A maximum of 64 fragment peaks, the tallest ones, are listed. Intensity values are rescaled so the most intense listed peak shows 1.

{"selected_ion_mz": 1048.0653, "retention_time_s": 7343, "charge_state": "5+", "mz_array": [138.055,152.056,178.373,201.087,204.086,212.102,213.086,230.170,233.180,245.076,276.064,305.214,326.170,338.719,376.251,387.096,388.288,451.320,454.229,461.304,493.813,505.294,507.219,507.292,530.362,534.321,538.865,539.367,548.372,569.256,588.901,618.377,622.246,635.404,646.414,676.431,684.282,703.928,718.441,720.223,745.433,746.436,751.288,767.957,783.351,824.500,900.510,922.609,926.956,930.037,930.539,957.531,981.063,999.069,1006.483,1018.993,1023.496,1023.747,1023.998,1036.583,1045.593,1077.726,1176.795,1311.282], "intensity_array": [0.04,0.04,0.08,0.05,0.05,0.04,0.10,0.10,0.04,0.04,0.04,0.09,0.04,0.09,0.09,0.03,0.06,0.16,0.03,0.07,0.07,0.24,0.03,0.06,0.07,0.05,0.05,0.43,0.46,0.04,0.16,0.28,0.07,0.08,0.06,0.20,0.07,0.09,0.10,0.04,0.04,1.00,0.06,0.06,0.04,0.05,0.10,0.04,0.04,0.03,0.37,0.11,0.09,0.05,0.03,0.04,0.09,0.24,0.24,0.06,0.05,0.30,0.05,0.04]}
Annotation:
- 746.44: b4
- 548.37: y2
- 539.37: y4 2+
- 930.54: y11 2+
- 1077.73: y4
- 618.38: b3
- 505.29: b2
- 451.32: y1
- 588.90: y5 2+
- 957.53: b7
- 900.51: b6
- 718.44: a4
- 213.09: int. PD
- 376.25: b1
- 305.21: cleaved tag
- 981.06: y12 2+
- 703.93: y7 2+
- 684.28: int. PDIQDD
- 530.36: y2-H2O
- 767.96: y8 2+
- 1036.58: b8-H2O
- 646.41: y6 2+
- 1176.80: y5
- 824.50: y9 2+
- 201.09: int. EA
- 245.08: int. ED
- 326.17: int. PDI
- 569.26: int. PDIQD
- 212.10: int. PGG
- 276.06: int. DC[Carbamidomethyl]
- 454.23: int. PDIQ
Putative peptide: [TMTpro]-AELQPGGPS[Phospho]EDEC[Carbamidomethyl]S[Phospho]DAS[Phospho]VEAAEDC[Carbamidomethyl]VQTPDIQDDVPK[TMTpro]PK[TMTpro] (0.45) / [TMTpro]-AELQPGGPS[Phospho]EDEC[Carbamidomethyl]S[Phospho]DASVEAAEDC[Carbamidomethyl]VQT[Phospho]PDIQDDVPK[TMTpro]PK[TMTpro] (0.10) / [TMTpro]-AELQPGGPS[Phospho]EDEC[Carbamidomethyl]SDAS[Phospho]VEAAEDC[Carbamidomethyl]VQT[Phospho]PDIQDDVPK[TMTpro]PK[TMTpro] (0.10) / [TMTpro]-AELQPGGPSEDEC[Carbamidomethyl]S[Phospho]DAS[Phospho]VEAAEDC[Carbamidomethyl]VQT[Phospho]PDIQDDVPK[TMTpro]PK[TMTpro] (0.10) / something else (0.25)
These differ only in where the modification sits.
Measured neutral mass: 5235.290 Da

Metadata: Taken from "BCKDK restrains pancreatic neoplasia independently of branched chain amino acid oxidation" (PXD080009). Source organism: Mus musculus. Experimental condition: material: pancreas tissue; extract: phosphopeptide enrichment (Fe-NTA). The digestion used trypsin. The instrument was Orbitrap Fusion Lumos, and the fragmentation method was HCD.